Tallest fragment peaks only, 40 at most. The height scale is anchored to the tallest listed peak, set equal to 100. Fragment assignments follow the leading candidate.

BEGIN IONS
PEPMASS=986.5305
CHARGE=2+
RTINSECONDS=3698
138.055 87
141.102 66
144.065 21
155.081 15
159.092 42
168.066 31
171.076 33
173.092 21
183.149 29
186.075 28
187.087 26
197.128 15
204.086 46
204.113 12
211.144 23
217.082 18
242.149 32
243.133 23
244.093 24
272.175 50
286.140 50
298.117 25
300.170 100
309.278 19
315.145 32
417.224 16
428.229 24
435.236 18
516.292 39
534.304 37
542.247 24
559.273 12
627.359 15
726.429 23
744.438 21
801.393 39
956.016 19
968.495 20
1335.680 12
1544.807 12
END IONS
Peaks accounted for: 801.393 (y7), 1544.807 (y14), 300.170 (b2), 428.229 (b3), 242.149 (y2-H2O), 243.133 (y2-NH3), 272.175 (a2), 435.236 (internal PVHT), 534.304 (internal PVHTV), 542.247 (internal PLSED), 159.092 (W immonium)
Hits: {"LWQPIPVHTVPLSEDQL": "60%"}
Neutral mass: 1971.046 Da

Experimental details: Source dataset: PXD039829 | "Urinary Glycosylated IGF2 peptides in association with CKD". This one is from Homo sapiens. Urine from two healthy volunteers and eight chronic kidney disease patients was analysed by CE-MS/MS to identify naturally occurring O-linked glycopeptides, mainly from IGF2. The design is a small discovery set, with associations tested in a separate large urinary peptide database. Sample conditions: material: urine; method: CE-MS/MS, Orbitrap Velos, positive mode, HCD. Prep note: protease digestion skipped.